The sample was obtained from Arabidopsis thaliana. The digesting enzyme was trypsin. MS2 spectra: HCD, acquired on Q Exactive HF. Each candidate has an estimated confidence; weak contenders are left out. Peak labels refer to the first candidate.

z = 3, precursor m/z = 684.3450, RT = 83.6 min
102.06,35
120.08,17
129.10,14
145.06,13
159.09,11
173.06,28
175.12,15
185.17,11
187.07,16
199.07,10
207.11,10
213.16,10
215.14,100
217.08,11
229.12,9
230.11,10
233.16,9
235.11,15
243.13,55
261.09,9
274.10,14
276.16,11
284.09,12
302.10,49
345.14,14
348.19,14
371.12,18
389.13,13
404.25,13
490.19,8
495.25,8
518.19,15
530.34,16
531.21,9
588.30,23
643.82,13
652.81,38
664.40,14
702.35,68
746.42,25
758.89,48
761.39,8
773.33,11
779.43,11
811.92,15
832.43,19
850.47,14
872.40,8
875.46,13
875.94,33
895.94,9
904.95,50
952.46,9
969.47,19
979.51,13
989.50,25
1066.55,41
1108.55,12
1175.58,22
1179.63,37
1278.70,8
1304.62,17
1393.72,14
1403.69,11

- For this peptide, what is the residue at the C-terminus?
  Lysine (K)

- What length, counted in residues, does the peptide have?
  18 residues long.

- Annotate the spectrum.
  immonium E (102.06) | immonium F (120.08) | y1-H2O (129.10) | a2 (215.14) | b2 (243.13) | y2 (276.16) | internal TQD (345.14) | y3 (404.25) | y5 (664.40) | y13++ (761.39) | b7 (773.33) | y6 (779.43) | y14++ (811.92) | y7 (850.47) | b8 (872.40) | y16-H2O++ (895.94) | y16++ (904.95) | y17++ (969.47) | y8 (979.51) | y9 (1066.55) | y10 (1179.63) | y11 (1278.70) | y12 (1393.72)

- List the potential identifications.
  LEGETQDVLSEADFLKEK
Posterior probability: 99%
Likely co-fragmented peptide: DGESFIVEWNESEGAVKR, charge 3, m/z 684.66; its peaks: b2 (173.06) | y1 (175.12) | b3 (302.10) | b4 (389.13) | y5 (530.34) | y7 (746.42) | y8 (875.46) | y9 (989.50) | y10 (1175.58) | y11 (1304.62) | y12 (1403.69)